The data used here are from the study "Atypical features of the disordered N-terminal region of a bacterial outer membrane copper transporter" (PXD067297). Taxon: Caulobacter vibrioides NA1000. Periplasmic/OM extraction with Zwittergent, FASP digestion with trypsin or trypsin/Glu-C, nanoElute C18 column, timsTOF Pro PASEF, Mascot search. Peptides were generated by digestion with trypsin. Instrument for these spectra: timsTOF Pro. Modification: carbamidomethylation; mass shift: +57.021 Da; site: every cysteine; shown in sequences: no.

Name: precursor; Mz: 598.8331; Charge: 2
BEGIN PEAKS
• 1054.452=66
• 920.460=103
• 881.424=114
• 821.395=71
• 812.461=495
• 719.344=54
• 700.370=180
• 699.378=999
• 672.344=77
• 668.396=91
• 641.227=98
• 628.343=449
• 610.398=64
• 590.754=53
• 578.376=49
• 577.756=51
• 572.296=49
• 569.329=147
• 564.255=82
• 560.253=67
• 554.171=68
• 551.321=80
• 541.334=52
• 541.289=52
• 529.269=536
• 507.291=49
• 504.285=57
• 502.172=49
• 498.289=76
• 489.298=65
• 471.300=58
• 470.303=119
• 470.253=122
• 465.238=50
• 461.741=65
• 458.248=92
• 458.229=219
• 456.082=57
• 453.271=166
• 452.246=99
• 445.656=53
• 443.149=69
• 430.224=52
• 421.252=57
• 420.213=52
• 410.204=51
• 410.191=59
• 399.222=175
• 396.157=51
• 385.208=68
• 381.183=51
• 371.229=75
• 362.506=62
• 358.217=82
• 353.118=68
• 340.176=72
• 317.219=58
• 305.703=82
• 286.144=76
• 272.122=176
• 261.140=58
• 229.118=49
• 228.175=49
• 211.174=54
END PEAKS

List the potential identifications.
  VGDLLAVAPGER (confidence 99%)

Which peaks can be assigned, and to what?
229.118	int. DL
272.122	b3
385.208	b4
399.222	int. GDLL
458.229	y4
498.289	b5
529.269	y5
541.334	a6
551.321	b6-H2O
569.329	b6
628.343	y6
668.396	b7
699.378	y7
812.461	y8

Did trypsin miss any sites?
The peptide contains none.

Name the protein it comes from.
E1-E2 cation pump ATPase fixI (fixI, A0A0H3C6P0), residues 264 to 275.